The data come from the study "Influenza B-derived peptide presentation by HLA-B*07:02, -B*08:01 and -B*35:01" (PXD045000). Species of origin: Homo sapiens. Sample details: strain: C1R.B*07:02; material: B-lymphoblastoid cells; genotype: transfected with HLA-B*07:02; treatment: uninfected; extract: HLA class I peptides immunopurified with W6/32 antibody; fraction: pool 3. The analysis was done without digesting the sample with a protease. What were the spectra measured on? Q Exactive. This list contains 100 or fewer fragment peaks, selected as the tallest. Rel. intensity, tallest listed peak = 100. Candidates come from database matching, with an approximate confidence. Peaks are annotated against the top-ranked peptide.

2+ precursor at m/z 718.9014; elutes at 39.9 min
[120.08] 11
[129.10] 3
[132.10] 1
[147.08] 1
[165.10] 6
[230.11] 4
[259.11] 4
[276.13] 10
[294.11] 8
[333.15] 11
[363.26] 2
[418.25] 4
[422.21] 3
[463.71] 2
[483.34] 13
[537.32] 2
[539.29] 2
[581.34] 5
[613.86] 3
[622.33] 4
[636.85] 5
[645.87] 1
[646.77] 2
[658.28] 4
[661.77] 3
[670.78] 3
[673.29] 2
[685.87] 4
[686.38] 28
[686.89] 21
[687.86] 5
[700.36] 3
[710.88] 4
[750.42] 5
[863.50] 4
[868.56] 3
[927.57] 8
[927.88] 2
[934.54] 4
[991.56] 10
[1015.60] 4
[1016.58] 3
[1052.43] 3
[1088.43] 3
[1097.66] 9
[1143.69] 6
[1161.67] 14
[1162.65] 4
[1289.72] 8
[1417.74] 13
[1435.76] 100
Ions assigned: 147.08 y1 | 294.11 y2 | 422.21 y3 | 622.33 y5 | 750.42 y6 | 863.50 y7 | 934.54 y8 | 991.56 y9 | 1161.67 y11 | 581.34 y11^2 | 1289.72 y12 | 276.13 b2 | 333.15 b3 | 1015.60 b10 | 1143.69 b11 | 645.87 b12^2 | 230.11 y2-CH4SO | 927.57 y9-CH4SO | 259.11 b2-NH3 | 120.08 immonium F
Match: FQGLGALKSLKM[Oxidation]Q
Estimated confidence: firm, 99%
Other possibilities: none found
Molecular formula: C64H109N17O18S; Calculated monoisotopic mass: 1435.7857 Da; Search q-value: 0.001; Taxon: Homo sapiens; Precursor neutral mass: 1435.788 Da